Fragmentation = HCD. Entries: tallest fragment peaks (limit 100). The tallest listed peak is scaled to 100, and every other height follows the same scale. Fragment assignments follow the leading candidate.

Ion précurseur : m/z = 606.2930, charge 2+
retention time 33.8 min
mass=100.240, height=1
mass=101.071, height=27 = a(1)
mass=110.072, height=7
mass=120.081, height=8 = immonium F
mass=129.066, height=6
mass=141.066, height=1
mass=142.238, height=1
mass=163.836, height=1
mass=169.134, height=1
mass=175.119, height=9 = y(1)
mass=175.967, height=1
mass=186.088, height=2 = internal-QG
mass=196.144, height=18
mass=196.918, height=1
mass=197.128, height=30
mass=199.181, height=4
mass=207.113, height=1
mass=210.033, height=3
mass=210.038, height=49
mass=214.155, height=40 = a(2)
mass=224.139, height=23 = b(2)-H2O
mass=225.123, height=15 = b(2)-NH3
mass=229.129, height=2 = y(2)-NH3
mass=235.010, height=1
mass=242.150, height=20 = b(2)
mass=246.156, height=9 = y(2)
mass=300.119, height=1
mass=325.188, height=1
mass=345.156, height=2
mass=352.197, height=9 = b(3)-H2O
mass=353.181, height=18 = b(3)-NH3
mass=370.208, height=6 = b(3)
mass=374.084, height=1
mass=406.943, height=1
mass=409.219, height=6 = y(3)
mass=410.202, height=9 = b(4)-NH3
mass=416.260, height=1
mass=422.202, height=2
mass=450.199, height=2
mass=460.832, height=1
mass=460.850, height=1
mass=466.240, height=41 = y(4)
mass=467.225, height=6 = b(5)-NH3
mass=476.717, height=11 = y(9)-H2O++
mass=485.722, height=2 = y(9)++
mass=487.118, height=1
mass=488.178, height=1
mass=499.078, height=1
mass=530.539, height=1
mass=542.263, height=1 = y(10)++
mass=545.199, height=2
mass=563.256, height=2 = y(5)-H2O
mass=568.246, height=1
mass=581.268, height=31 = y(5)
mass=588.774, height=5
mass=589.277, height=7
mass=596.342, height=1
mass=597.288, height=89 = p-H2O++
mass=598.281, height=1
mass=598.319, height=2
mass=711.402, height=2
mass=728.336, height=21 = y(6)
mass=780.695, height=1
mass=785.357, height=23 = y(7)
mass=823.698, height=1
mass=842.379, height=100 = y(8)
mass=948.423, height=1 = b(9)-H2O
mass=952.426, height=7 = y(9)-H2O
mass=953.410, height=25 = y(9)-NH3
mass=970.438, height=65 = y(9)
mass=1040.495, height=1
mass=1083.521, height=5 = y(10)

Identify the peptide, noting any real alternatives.
#1 QLQGGFDGYAR (confidence 99%)

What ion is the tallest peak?
The peak at m/z 842.379 belongs to y(8), i.e. the last 8 residues (GGFDGYAR), charge 1+.

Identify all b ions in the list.
b2 and b3.